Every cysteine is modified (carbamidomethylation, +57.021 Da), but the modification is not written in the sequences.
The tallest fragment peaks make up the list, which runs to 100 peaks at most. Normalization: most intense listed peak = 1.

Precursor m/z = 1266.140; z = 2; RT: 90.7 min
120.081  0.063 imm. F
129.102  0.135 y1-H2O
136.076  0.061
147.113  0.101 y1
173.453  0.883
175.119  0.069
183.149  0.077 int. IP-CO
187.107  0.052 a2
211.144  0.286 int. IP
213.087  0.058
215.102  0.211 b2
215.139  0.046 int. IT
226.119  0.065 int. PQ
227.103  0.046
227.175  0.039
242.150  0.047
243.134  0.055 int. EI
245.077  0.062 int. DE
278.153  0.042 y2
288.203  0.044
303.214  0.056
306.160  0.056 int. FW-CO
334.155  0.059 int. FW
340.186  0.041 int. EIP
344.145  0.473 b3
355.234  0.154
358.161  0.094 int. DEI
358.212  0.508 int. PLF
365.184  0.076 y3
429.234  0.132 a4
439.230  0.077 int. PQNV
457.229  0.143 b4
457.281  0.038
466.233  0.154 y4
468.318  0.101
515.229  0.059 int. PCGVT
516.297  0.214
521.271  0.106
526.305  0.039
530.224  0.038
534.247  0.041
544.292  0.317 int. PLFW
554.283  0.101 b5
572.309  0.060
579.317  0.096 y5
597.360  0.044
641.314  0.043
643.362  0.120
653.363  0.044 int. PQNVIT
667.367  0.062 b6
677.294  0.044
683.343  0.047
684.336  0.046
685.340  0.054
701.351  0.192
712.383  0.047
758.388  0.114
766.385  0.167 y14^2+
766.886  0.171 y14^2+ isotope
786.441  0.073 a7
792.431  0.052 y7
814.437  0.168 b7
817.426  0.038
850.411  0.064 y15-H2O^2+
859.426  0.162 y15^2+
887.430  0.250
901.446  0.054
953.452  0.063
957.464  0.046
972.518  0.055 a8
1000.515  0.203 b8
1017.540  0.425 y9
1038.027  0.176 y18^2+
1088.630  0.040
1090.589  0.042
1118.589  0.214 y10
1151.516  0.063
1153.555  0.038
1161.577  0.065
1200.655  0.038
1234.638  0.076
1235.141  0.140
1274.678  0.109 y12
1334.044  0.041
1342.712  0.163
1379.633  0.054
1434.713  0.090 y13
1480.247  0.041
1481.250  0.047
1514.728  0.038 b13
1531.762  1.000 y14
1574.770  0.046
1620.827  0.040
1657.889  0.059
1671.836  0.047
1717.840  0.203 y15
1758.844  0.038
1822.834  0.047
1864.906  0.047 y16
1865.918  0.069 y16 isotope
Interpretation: VDEIPLFWPCGVTPQNVITSMK - 99%
Chemical formula: C115H179N27O33S2
Matched intensity: 62%
Species: Sulfurospirillum multivorans
Stretches of unproven order: V1-D2, G11-V12, P14-Q15, N16-V17

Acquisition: Organisms in this study: Sulfurospirillum multivorans and Sulfurospirillum cavolei NBRC 109482. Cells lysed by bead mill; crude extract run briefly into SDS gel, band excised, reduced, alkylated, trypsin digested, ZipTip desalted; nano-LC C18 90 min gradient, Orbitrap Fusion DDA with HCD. Sample conditions: material: cells; extract: crude extract, short SDS gel cleanup. Proteins were digested with trypsin. Note that the data were acquired on Orbitrap Fusion with HCD fragmentation.